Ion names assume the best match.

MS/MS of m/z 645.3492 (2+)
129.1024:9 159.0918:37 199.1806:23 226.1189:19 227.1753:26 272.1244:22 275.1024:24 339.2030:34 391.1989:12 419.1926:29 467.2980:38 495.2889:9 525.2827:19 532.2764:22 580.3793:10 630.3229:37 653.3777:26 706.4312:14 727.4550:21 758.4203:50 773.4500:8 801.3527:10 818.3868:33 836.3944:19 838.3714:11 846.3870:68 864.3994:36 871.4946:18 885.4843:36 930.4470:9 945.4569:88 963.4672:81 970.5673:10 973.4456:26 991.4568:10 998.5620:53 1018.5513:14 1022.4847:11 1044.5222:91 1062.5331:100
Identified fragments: {"159.0918": "Imm-W", "272.1244": "b3", "339.2030": "int. PQL", "391.1989": "a4", "419.1926": "b4", "467.2980": "int. IKPQ", "525.2827": "int. PQLW", "532.2764": "b5", "630.3229": "y5", "758.4203": "y6", "885.4843": "b8", "970.5673": "a9", "998.5620": "b9"}
Assignment: GDVFIKPQLWS
Probability correct: 99%
Chemical formula: C62H92N14O16
Precursor mass error: +1.8 ppm
Share of listed intensity explained: 33%
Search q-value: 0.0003
Protein: C-reactive protein (Crp, P14847)
Position in protein: 215-225
Organism: Mus musculus
Observed mass: 1288.684 Da
Residues the ladder does not order: G1-V3, P7-Q8, W10-S11

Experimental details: The sample was prepared from Mus musculus. Sample details: strain: CBB6F1; material: mandible (dentary); genotype: wild type; treatment: post-mortem at 21 °C; time: 24 h post-mortem. Digest: trypsin. Spectra were acquired on Q Exactive.